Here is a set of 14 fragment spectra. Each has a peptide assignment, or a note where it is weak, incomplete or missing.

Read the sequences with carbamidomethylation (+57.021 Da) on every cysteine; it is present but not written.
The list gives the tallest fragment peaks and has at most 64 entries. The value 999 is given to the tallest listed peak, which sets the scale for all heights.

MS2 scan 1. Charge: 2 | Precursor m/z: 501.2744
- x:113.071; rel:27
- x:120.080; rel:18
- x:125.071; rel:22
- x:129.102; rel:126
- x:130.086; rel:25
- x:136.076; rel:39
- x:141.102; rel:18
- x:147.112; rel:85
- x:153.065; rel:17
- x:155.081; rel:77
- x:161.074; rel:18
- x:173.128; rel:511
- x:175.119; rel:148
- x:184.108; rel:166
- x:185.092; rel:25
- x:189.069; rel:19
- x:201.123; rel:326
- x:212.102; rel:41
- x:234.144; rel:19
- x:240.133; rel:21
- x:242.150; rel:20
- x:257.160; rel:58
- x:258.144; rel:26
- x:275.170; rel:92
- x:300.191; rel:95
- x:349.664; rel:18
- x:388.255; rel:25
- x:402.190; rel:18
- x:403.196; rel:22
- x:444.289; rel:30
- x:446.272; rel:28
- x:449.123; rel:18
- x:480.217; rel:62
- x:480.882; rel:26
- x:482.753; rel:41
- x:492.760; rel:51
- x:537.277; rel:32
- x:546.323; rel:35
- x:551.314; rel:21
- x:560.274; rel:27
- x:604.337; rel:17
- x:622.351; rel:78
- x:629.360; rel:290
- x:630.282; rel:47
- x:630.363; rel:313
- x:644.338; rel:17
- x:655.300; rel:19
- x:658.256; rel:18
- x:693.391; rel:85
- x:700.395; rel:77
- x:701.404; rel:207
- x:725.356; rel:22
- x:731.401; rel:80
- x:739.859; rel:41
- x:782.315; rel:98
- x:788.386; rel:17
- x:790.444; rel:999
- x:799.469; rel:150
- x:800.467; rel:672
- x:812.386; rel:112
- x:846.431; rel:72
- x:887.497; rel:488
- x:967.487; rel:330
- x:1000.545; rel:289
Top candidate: NPPAAYIQK
ID confidence: confident
Close rivals: nothing close
Elemental formula: C46H72N12O13
Calculated mass: 1000.5342 Da
Source protein: Formin-like protein 1 (FMNL1, O95466)
Residues: 78-86
Interpreted peaks: [(129.102, "y1-H2O"), (130.086, "y1-NH3"), (136.076, "Imm-Y"), (147.112, "y1"), (184.108, "a2"), (212.102, "b2"), (240.133, "internal-PAA"), (257.160, "y2-H2O"), (258.144, "y2-NH3"), (275.170, "y2"), (388.255, "y3"), (403.196, "internal-PAAY"), (492.760, "parent-NH3^2+"), (551.314, "y4"), (622.351, "y5"), (644.338, "internal-PAAYIQ"), (693.391, "y6"), (790.444, "y7"), (887.497, "y8")]

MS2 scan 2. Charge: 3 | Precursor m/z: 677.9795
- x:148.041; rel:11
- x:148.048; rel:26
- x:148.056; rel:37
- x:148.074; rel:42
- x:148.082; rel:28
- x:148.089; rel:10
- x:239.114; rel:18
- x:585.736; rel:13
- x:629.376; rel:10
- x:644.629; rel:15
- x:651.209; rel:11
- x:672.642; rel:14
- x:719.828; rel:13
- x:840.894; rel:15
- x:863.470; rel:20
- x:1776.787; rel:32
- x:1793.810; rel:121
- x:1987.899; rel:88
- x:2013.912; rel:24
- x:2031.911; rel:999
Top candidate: FMM[Oxidation]DDIQLCKDIMDLK
ID confidence: doubtful
Close rivals: FM[Oxidation]MDDIQLCKDIMDLK - doubtful; FMMDDIQLCKDIM[Oxidation]DLK - doubtful
Interpreted peaks (best match): none made

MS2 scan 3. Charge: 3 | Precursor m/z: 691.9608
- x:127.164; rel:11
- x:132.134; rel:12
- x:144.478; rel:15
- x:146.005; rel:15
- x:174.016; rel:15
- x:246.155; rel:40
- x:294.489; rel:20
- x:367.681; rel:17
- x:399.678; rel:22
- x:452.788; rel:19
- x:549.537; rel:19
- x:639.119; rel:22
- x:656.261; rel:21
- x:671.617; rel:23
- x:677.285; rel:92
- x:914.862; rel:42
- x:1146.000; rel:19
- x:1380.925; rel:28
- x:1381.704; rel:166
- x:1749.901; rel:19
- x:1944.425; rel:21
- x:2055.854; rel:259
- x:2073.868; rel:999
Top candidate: M[Oxidation]SGEIAM[Oxidation]CEPEFGNDKAR
ID confidence: tentative
Close rivals: nothing close
Interpreted peaks: [(246.155, "y2"), (914.862, "b16^2+"), (2073.868, "parent")]

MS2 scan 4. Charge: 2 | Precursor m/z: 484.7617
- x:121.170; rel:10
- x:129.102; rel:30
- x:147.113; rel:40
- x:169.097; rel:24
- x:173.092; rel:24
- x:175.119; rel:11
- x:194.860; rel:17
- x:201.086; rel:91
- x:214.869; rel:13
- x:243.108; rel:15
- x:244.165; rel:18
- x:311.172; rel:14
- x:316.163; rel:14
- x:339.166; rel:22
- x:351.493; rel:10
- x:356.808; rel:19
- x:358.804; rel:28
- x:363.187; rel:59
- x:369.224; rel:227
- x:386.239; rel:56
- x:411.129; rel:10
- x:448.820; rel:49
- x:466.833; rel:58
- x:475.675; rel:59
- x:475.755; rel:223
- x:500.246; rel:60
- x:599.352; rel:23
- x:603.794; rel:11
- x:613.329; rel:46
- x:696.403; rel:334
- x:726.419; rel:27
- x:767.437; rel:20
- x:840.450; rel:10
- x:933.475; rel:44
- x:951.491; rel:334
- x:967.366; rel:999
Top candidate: QNLLHSEK
ID confidence: confident
Close rivals: nothing close
Elemental formula: C41H69N13O14
Calculated mass: 967.5087 Da
Source protein: Protein phosphatase 1 regulatory subunit 12A (PPP1R12A, O14974)
Residues: 287-294
Interpreted peaks: [(129.102, "y1-H2O"), (147.113, "y1"), (243.108, "b2"), (339.166, "b3-NH3"), (363.187, "y3"), (475.755, "parent-H2O^2+"), (500.246, "y4"), (613.329, "y5"), (726.419, "y6"), (840.450, "y7")]

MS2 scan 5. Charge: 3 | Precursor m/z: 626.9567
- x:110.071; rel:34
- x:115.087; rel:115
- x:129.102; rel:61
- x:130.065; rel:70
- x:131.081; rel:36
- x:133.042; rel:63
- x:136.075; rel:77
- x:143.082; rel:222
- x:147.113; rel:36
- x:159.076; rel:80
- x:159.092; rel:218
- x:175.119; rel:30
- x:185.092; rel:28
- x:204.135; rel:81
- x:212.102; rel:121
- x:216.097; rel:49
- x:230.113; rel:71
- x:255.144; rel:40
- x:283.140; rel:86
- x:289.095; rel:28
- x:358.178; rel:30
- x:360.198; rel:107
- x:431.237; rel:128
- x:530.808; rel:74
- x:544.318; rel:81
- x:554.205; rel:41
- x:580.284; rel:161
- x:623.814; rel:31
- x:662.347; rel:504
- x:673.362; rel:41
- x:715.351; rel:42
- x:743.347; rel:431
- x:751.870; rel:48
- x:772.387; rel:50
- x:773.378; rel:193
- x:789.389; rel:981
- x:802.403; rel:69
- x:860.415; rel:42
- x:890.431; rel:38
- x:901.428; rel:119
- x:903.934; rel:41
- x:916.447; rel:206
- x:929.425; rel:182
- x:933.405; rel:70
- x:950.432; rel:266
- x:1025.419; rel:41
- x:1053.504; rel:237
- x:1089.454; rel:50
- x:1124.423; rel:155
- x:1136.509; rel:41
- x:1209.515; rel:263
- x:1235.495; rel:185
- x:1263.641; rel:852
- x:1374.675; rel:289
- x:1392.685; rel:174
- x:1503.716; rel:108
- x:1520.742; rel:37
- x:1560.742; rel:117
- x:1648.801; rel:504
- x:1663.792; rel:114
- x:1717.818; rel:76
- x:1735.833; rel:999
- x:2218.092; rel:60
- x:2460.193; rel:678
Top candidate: VQHSGAYWCQGTNSVGK
ID confidence: fairly confident
Close rivals: nothing close
Elemental formula: C80H119N25O26S
Calculated mass: 1877.8479 Da
Source protein: B-cell receptor CD22 (CD22, P20273)
Residues: 651-667
Interpreted peaks: [(110.071, "Imm-H"), (129.102, "y1-H2O"), (133.042, "Imm-C(cam)"), (136.075, "Imm-Y"), (147.113, "y1"), (159.092, "Imm-W"), (204.135, "y2"), (216.097, "internal-SGA"), (580.284, "b6"), (662.347, "y7"), (715.351, "a7"), (743.347, "b7"), (772.387, "y8-H2O"), (773.378, "y8-NH3"), (901.428, "a8"), (929.425, "b8"), (933.405, "y9-NH3"), (950.432, "y9"), (1089.454, "b9"), (1136.509, "y10")]

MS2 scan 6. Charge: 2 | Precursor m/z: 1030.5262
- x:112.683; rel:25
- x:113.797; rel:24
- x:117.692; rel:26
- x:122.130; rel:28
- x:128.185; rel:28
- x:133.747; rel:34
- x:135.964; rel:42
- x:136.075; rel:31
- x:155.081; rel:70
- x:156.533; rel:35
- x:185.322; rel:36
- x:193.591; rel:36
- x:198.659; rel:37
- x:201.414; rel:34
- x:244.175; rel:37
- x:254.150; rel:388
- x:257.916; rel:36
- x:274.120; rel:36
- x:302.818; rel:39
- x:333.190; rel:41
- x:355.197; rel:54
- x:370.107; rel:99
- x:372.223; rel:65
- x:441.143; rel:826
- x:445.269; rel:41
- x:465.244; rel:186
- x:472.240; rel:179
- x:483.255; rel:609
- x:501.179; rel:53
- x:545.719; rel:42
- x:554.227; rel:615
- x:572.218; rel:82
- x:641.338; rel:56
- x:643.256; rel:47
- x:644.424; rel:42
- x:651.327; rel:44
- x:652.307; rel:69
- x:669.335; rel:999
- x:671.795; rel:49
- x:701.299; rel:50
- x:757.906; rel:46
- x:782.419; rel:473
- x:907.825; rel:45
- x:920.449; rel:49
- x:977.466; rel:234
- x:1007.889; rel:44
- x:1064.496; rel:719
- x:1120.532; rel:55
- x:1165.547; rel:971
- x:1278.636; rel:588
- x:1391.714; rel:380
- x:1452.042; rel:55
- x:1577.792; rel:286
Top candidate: SWPQGLATLETRQM[Oxidation]NRR
ID confidence: tentative
Close rivals: nothing close
Interpreted peaks: [(274.120, "b2"), (445.269, "y3"), (641.338, "a6"), (651.327, "b6-H2O"), (652.307, "b6-NH3"), (669.335, "b6"), (1391.714, "y11")]

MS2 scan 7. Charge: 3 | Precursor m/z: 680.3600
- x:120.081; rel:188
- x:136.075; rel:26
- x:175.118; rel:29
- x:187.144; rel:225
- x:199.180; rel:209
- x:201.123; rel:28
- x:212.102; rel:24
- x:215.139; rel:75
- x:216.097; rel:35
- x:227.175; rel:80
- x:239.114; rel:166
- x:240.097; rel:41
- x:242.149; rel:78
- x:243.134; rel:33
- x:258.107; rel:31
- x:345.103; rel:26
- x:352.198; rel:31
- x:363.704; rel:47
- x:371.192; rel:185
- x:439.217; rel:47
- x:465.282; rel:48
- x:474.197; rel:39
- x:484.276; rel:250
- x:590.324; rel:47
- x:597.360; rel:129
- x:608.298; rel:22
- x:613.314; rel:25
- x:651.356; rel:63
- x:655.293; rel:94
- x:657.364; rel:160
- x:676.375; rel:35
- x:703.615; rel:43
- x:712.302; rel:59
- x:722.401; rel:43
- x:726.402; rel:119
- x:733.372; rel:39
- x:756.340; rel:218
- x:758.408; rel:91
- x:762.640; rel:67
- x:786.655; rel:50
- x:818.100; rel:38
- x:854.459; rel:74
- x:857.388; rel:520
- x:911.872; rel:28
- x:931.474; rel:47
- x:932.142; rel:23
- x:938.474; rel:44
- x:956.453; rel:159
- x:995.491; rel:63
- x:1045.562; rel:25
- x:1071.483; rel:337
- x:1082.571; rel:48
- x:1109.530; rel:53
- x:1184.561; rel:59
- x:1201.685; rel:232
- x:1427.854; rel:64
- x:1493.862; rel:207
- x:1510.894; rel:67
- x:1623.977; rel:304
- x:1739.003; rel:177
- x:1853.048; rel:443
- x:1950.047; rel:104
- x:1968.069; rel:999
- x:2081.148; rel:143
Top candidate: GAELLLGDQPDLIGSLDGGAK
ID confidence: fairly confident
Close rivals: nothing close
Elemental formula: C88H147N23O32
Calculated mass: 2038.0582 Da
Source protein: Transcriptional activator MN1 (MN1, Q10571)
Residues: 1013-1033
Interpreted peaks: [(201.123, "y2-NH3"), (240.097, "b3-H2O"), (258.107, "b3"), (371.192, "b4"), (484.276, "b5"), (597.360, "b6"), (1045.562, "y11")]

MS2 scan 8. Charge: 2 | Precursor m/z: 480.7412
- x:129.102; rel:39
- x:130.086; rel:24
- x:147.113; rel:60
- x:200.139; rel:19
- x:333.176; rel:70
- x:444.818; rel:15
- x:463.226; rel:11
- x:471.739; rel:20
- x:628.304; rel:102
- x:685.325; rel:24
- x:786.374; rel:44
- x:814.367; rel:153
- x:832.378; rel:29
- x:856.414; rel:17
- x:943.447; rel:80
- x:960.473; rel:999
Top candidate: NLREDGEK
ID confidence: fairly confident
Close rivals: nothing close
Elemental formula: C38H65N13O16
Calculated mass: 959.4672 Da
Interpreted peaks: [(129.102, "y1-H2O"), (130.086, "y1-NH3"), (147.113, "y1"), (200.139, "a2"), (333.176, "y3"), (471.739, "parent-H2O^2+"), (628.304, "b5"), (685.325, "b6"), (786.374, "a7"), (814.367, "b7"), (960.473, "parent")]

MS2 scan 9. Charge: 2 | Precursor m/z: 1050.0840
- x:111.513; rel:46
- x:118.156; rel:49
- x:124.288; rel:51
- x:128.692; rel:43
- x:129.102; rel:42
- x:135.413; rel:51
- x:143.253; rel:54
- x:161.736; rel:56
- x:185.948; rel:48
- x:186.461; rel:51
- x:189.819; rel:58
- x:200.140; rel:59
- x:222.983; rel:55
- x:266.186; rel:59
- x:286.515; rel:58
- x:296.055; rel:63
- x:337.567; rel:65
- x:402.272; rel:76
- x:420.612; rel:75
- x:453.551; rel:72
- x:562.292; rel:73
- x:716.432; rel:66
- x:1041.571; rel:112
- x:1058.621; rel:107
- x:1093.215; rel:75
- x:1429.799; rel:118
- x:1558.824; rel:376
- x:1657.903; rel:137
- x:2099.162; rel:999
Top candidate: ELAKVEEEIQTLSQVLAAK
ID confidence: fairly confident
Close rivals: nothing close
Elemental formula: C92H159N23O32
Calculated mass: 2098.1522 Da
Source protein: Tumor protein D52 (TPD52, P55327)
Residues: 82-100
Interpreted peaks: [(129.102, "y1-H2O"), (200.140, "y2-H2O"), (402.272, "y4"), (716.432, "y7"), (1041.571, "parent-NH3^2+"), (1058.621, "y10"), (1429.799, "y13"), (1558.824, "y14"), (1657.903, "y15"), (2099.162, "parent")]

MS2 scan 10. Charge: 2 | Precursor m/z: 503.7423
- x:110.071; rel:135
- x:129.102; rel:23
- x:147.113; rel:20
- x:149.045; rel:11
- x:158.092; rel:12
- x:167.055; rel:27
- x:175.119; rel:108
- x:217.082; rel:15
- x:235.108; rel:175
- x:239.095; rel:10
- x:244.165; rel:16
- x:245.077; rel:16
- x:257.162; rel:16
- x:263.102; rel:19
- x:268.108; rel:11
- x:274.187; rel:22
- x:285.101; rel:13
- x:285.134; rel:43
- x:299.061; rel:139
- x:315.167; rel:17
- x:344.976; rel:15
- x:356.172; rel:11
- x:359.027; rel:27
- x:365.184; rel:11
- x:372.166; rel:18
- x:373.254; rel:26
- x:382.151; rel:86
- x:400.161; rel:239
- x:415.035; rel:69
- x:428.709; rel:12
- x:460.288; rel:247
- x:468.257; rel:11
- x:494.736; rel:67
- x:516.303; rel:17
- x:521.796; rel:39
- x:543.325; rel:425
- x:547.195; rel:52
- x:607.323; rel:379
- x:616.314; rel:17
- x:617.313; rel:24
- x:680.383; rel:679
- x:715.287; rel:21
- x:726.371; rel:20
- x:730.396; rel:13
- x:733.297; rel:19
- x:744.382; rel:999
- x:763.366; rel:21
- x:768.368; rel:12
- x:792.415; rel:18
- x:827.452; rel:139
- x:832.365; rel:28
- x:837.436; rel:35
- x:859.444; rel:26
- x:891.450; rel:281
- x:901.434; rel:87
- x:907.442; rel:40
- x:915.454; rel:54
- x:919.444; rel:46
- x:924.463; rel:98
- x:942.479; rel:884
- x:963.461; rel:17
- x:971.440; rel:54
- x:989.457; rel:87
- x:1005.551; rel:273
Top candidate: DFHM[Oxidation]SVVR
ID confidence: confident
Close rivals: nothing close
Elemental formula: C43H67N13O13S
Calculated mass: 1005.4702 Da
Source protein: Programmed cell death protein 1 (PDCD1, Q15116)
Residues: 105-112
Interpreted peaks: [(110.071, "Imm-H"), (158.092, "y1-NH3"), (175.119, "y1"), (235.108, "a2"), (257.162, "y2-NH3"), (263.102, "b2"), (274.187, "y2"), (285.101, "internal-HM[Oxidation]"), (285.134, "internal-FH"), (372.166, "a3"), (373.254, "y3"), (382.151, "b3-H2O"), (400.161, "b3"), (460.288, "y4"), (494.736, "parent-H2O^2+"), (543.325, "y5-CH4SO"), (547.195, "b4"), (607.323, "y5"), (680.383, "y6-CH4SO"), (715.287, "b6-H2O"), (726.371, "y6-H2O"), (733.297, "b6"), (744.382, "y6"), (768.368, "b7-CH4SO"), (827.452, "y7-CH4SO"), (832.365, "b7"), (891.450, "y7")]

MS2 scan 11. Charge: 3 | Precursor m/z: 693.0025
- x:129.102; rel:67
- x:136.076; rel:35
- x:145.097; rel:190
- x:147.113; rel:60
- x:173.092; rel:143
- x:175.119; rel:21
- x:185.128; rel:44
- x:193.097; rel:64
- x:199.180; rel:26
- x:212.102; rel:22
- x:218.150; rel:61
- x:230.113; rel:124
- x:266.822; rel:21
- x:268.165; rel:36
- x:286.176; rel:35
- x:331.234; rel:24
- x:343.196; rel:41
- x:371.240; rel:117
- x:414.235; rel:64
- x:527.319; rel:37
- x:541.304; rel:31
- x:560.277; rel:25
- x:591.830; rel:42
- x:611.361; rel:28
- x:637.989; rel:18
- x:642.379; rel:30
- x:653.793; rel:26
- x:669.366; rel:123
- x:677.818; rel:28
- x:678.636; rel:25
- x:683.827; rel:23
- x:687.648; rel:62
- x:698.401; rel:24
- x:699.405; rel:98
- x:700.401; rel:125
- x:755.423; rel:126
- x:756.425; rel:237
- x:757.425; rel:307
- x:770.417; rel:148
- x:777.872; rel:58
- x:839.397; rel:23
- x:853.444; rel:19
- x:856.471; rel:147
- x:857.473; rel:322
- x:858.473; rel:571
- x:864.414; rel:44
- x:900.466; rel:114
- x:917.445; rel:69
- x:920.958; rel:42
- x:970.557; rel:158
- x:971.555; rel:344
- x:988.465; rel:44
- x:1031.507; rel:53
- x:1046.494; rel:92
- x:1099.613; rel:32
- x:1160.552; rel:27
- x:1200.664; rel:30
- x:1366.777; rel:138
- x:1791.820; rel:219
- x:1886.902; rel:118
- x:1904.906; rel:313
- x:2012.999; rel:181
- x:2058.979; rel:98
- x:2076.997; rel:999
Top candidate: TALDKIEEMEM[Oxidation]TNSHLAK
ID confidence: confident
Close rivals: nothing close
Elemental formula: C86H145N23O32S2
Calculated mass: 2075.9867 Da
Source protein: Leucine-rich repeat flightless-interacting protein 2 (LRRFIP2, Q9Y608)
Residues: 688-705
Interpreted peaks: [(129.102, "y1-H2O"), (145.097, "a2"), (147.113, "y1"), (173.092, "b2"), (218.150, "y2"), (268.165, "b3-H2O"), (286.176, "b3"), (331.234, "y3"), (642.379, "b6"), (653.793, "y11^2+"), (669.366, "y6"), (770.417, "y7"), (900.466, "b8"), (917.445, "y8"), (1031.507, "b9"), (1046.494, "y9"), (1160.552, "b10"), (1791.820, "y15"), (1886.902, "y16-H2O"), (1904.906, "y16"), (2076.997, "parent")]

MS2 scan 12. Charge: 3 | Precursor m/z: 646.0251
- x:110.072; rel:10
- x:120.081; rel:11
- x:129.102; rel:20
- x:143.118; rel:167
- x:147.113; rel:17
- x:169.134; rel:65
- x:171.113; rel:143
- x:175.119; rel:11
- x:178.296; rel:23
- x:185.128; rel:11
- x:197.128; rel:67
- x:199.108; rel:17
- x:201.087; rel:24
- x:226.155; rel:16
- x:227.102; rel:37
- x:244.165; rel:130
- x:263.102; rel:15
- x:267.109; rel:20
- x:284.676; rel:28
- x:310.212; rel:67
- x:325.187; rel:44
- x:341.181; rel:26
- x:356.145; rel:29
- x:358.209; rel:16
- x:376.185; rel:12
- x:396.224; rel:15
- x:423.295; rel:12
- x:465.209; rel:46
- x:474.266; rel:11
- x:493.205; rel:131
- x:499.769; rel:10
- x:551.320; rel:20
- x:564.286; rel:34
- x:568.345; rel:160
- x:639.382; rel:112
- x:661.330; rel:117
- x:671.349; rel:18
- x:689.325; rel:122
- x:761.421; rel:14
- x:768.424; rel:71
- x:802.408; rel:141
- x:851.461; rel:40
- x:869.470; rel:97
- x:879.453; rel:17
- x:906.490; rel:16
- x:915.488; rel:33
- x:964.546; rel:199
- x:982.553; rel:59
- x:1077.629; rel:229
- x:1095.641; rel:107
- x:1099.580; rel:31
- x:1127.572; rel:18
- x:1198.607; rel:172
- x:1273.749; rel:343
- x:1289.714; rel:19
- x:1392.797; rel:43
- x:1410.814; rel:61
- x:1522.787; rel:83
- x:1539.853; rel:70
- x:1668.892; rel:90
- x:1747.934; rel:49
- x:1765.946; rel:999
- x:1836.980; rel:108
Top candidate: LGPTLGAGTTRSPGSPPTLR
ID confidence: tentative
Close rivals: nothing close
Interpreted peaks: [(143.118, "a2"), (171.113, "b2"), (175.119, "y1"), (768.424, "b9"), (851.461, "b10-H2O"), (869.470, "b10"), (1668.892, "y17"), (1747.934, "y18-H2O"), (1765.946, "y18")]

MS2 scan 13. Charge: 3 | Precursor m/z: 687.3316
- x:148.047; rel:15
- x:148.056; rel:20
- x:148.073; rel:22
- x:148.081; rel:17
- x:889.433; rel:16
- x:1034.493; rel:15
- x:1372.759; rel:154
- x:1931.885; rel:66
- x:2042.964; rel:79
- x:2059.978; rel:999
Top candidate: RFDSELSQAHEEAQREK
ID confidence: tentative
Close rivals: nothing close
Interpreted peaks: [(889.433, "y7"), (1034.493, "b9"), (2059.978, "parent")]

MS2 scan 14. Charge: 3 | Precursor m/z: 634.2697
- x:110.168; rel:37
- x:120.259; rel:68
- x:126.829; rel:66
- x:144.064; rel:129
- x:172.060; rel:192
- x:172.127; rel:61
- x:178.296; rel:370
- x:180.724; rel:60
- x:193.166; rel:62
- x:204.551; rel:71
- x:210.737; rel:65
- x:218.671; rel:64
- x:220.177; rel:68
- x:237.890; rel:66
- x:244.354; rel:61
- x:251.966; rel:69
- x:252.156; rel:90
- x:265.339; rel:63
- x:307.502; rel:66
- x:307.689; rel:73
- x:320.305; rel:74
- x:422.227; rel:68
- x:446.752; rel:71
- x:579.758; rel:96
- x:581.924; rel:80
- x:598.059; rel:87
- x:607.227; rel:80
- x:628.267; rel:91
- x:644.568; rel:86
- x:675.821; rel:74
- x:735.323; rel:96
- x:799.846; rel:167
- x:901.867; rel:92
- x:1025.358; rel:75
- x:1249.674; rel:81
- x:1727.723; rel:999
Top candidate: QMESM[Oxidation]KYCKDGTYIM
ID confidence: doubtful
Close rivals: QM[Oxidation]ESMKYCKDGTYIM - doubtful; QMESMKYCKDGTYIM[Oxidation] - doubtful
Interpreted peaks (best match): [(628.267, "parent-H2O^3+")]

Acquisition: Sampled organism(s): Homo sapiens. Affinity purification-mass spectrometry of Twin-Strep-tagged PD-1 expressed in Jurkat T cells to define the PD-1 interactome after contact with Raji B cells, with or without PD-L1 and the superantigen SEE. Cells were lysed before or 2 and 5 min after contact, with untagged PD-1 Jurkat cells as specificity controls, in three biological replicates. The runs here are peak lists from data-dependent runs used for spectral library building. Proteins were cut into peptides with trypsin. Spectrometer: Orbitrap Fusion Lumos. Where isotope peaks gave a fragment's charge, it was converted to its singly charged m/z.